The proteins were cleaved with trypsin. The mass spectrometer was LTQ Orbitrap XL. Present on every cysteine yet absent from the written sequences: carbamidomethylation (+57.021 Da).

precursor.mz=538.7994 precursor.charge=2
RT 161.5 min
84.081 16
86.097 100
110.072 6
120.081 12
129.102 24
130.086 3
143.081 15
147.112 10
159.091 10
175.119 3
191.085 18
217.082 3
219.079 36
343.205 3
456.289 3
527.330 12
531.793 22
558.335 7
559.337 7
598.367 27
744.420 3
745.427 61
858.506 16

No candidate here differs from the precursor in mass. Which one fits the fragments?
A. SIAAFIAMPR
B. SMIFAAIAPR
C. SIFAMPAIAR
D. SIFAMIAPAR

B = SMIFAAIAPR. Matching b and y ions: 1 for A, 8 for B, 2 for C and 3 for D.

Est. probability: 99%
Annotated peaks: 86.097 = L/I immonium, 120.081 = F immonium, 143.081 = internal AA, 175.119 = y1, 191.085 = a2, 219.079 = b2, 343.205 = y3, 456.289 = y4, 527.330 = y5, 598.367 = y6, 745.427 = y7, 858.506 = y8